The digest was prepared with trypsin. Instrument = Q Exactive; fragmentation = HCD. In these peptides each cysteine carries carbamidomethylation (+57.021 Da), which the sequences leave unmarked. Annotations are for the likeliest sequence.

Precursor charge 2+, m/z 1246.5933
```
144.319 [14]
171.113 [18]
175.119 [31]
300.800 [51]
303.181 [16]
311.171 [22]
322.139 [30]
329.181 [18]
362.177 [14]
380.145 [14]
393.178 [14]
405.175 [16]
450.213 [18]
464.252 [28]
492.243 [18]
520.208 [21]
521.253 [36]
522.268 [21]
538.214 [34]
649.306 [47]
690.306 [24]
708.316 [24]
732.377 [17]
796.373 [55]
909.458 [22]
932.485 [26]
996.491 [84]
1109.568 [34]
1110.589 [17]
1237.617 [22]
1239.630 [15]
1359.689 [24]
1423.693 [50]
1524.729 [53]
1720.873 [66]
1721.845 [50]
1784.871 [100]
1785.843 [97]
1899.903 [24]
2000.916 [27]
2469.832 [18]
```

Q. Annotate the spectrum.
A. 175.119 y1, 303.181 y2, 450.213 y3, 521.253 y4, 649.306 y5, 796.373 y6, 909.458 y7, 996.491 y8, 1109.568 y9, 1237.617 y10, 1423.693 y12, 1524.729 y13, 1784.871 y15, 1899.903 y16, 2000.916 y17, 171.113 b2, 329.181 b4, 492.243 b5, 708.316 b7, 732.377 y6-CH4SO, 932.485 y8-CH4SO, 1359.689 y12-CH4SO, 311.171 b4-H2O, 690.306 b7-H2O, 464.252 a5, 322.139 int TGY, 380.145 int YTD

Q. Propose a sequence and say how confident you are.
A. AVTGYTDPYTGEQISLFQAM[Oxidation]QR
Conf.: 0.99

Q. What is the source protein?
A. Epiplakin 1 (Eppk1, A0A8I6AHY5), residues 1656 to 1677.

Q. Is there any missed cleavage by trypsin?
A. The peptide contains none.

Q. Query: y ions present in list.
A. y1, y2, y3, y4, y5, y6, y7, y8, y9, y10, y12, y13, y15, y16 and y17.

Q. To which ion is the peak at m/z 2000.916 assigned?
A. The ion at m/z 2000.916 is y17, corresponding to the last 17 residues (TDPYTGEQISLFQAMQR), charge 1+.